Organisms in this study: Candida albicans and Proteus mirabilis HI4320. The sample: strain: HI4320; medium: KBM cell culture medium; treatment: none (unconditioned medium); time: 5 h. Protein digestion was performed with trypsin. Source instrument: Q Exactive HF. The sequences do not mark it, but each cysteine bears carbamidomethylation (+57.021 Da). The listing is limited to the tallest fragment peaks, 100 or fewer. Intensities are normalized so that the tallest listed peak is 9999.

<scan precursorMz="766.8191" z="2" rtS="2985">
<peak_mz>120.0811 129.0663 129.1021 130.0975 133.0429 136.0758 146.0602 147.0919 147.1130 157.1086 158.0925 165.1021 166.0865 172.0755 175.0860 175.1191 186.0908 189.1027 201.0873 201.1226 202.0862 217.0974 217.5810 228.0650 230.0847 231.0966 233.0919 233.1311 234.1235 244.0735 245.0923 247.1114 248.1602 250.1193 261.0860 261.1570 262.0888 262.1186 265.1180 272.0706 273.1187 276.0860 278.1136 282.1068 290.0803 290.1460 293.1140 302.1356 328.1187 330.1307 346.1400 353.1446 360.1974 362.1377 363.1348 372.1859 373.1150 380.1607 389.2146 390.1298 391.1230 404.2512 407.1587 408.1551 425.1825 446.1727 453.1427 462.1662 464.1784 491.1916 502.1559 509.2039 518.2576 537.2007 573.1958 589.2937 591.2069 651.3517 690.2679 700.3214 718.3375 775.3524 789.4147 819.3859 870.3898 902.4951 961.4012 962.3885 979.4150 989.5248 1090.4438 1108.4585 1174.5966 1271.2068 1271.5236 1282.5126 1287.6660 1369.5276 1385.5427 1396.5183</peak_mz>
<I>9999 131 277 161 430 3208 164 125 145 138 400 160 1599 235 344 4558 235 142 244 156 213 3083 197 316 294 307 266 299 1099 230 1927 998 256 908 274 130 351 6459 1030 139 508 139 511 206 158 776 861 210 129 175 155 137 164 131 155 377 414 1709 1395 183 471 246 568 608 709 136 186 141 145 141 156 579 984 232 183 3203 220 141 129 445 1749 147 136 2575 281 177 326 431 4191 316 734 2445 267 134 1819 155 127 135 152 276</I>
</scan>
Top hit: FNYECTEAEVDR
Match probability: 0.99
Could also be: none in contention
Calculated monoisotopic mass: 1531.6249 Da
Cleavages seen: 10 of 11
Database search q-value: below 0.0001
Taxon: Proteus mirabilis
Fragment annotation:
Imm-F: 120.08
Imm-C(cam): 133.04
Imm-Y: 136.08
y1-H2O+: 157.11
y1-NH3+: 158.09
y1+: 175.12
int EA: 201.09
int TE: 231.10
a2+: 234.12
b2-NH3+: 245.09
int NY-CO: 250.12
b2+: 262.12
int YE-CO: 265.12
int EC-H2O: 272.07
y2-NH3+: 273.12
int NY: 278.11
int EC: 290.08
y2+: 290.15
int YE: 293.11
int TEA: 302.14
int EAE: 330.13
y3-NH3+: 372.19
y3+: 389.21
int NYE: 407.16
b3-NH3+: 408.16
b3+: 425.18
int YEC: 453.14
int CTEA: 462.17
y4+: 518.26
b4-NH3+: 537.20
y5+: 589.29
y6-H2O+: 700.32
y6+: 718.34
y7+: 819.39
y8-H2O+: 961.40
y8-NH3+: 962.39
y8+: 979.42
y9-H2O+: 1090.44
y9+: 1108.46
y10+: 1271.52